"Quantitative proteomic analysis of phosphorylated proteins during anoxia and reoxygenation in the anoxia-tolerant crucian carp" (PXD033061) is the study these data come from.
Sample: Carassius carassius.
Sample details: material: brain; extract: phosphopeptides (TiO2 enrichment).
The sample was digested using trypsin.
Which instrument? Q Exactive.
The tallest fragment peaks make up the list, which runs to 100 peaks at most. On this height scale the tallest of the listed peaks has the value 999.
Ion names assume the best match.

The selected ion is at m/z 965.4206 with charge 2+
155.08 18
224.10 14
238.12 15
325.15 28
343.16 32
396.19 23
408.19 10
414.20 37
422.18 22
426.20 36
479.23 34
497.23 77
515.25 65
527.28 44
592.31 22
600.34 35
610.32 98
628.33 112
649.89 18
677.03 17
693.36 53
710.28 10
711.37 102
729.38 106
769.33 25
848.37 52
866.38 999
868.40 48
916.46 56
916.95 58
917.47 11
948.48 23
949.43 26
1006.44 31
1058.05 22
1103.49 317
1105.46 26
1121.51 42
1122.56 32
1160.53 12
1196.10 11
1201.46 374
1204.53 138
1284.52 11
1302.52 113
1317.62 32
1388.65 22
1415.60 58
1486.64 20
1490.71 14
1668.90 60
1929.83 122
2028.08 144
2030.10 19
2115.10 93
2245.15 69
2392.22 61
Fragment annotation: y3 +SC[Carbamidomethyl]R = 422.18, y6 +PSY = 769.33, y7 +P = 866.38, y10 +PGT[Phospho] = 1201.46, y11 +T = 1302.52, y12 +I = 1415.60, y13 +A = 1486.64, b4 = 343.16, b6 +TA = 515.25, b7 +I = 628.33, b8 +T = 729.38, y7-H2O = 848.37, y8-H3PO4 = 949.43, y9-H3PO4 = 1006.44, y10-H3PO4 = 1103.49, y11-H3PO4 = 1204.53, y11-H2O = 1284.52, y12-H3PO4 = 1317.62, y13-H3PO4 = 1388.65, b3-H2O = 238.12, b4-H2O = 325.15, b5-H2O = 426.20, b6-H2O = 497.23, b7-H2O = 610.32, b8-H2O = 711.37, a7 = 600.34, precursor = 1929.83, internal PG = 155.08, internal PGSTA = 414.20, internal PGSTAI = 527.28
Best hit: TPGSTAITPGT[Phospho]PPSYSC[Carbamidomethyl]R
Estimated probability: 99%
Close rivals: none
Chemical formula: C78H125N22O31PS
Explained intensity: 76%
Cleavages seen: 8 of 17
From protein: Microtubule-associated protein (LOC113108378, A0A6P6Q501)
Protein positions: 1490-1507
Measured neutral mass: 1928.827 Da